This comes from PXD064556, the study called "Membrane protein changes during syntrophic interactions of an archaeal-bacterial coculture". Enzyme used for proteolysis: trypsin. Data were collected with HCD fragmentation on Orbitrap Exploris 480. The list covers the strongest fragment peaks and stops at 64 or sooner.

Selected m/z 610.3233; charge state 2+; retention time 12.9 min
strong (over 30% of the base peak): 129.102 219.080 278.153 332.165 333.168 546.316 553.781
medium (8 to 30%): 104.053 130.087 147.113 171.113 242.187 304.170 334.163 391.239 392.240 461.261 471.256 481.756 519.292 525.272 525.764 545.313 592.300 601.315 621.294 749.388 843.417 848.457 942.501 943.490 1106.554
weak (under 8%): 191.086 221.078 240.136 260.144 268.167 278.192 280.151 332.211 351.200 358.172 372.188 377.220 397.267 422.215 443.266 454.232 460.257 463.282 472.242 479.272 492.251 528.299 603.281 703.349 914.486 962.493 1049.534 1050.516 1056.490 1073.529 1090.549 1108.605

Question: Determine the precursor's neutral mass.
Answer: Taking the proton mass 1.00728 off the m/z and then multiplying by 2 gives 1218.632 Da.

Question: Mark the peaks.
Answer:
y1 +K	147.113
y2 +M	278.153
y3 +V	377.220
y4 +D	492.251
y5 +E	621.294
y6 +K	749.388
y7 +V	848.457
y8 +N	962.493
y8(2+)	481.756
y9 +S	1049.534
y9(2+)	525.272
y10 +G	1106.554
y10(2+)	553.781
b2 +LG	171.113
b4 +SN	372.188
b5 +V	471.256
b8 +KED	843.417
b8(2+)	422.215
b9 +V	942.501
b10 +M	1073.529
y1-H2O	129.102
y1-NH3	130.087
y2-H2O	260.144
y5-H2O	603.281
b3-H2O	240.136
b5-NH3	454.232
b10-NH3	1056.490
a5	443.266
parent-H2O(2+)	601.315
internal-GSNV	358.172
internal-VKED	472.242
Imm-M	104.053

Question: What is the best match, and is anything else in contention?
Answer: LGSNVKEDVMK
Confidence: near certain, 99%

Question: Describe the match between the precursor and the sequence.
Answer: Using the theoretical m/z of 610.3212, one obtains an error of +3.5 ppm.